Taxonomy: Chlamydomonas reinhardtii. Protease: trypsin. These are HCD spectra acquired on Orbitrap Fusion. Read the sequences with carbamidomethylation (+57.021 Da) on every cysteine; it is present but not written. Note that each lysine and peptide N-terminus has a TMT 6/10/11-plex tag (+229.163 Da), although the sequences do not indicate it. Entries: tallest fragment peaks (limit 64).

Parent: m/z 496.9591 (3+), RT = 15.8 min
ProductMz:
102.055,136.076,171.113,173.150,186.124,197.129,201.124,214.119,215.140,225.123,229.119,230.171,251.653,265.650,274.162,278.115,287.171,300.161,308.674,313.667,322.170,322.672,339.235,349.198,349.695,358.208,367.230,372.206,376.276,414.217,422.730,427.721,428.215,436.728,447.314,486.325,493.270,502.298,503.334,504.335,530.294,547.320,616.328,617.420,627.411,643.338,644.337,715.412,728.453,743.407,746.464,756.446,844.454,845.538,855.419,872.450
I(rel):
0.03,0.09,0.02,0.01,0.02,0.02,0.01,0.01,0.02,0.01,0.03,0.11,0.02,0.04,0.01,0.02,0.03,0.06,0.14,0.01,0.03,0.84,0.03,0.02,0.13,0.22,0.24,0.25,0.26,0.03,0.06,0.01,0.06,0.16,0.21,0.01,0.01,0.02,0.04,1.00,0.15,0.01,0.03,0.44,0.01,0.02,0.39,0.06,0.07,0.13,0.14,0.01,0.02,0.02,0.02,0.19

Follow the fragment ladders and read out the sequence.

A precursor at m/z 496.9591 with charge 3+ means a neutral mass of 1487.855 Da.

Stepping through the y ions from the C-terminus, beginning from water plus a proton (19.018):
y1 376.276: +357.258 = K(+229.16)
y2 447.314: +71.038 = A
y3 504.335: +57.021 = G
y4 617.420: +113.085 = L/I
y5 746.464: +129.044 = E
y6 845.538: +99.074 = V
The last y ion falls 643.32 short of MH+, which corresponds to residues left unassigned

b ions: N-terminus first, starting mass one proton (1.007):
b1 367.230: +366.223 = H with the terminal +229.16
b2 530.294: +163.064 = Y
b3 644.337: +114.043 = N
b4 743.407: +99.070 = V
b5 872.450: +129.043 = E

HYNVELGAK matches; calculated mass 1487.850 Da. Note that the steps do not separate L from I.

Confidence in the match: 0.99
Assigned peaks:
mz,ion
102.055,immonium E
136.076,immonium Y
171.113,internal LG
186.124,internal NV-CO
201.124,internal VE-CO
214.119,internal NV
229.119,internal VE
230.171,intact tag
265.650,b2++
278.115,internal YN
313.667,b3-H2O++
322.672,b3++
339.235,a1
367.230,b1
372.206,b4++
376.276,y1
427.721,b5-H2O++
428.215,b5-NH3++
436.728,b5++
447.314,y2
486.325,y3-H2O
493.270,b6++
502.298,a2
504.335,y3
530.294,b2
617.420,y4
644.337,b3
715.412,a4
728.453,y5-H2O
743.407,b4
746.464,y5
844.454,a5
845.538,y6
855.419,b5-NH3
872.450,b5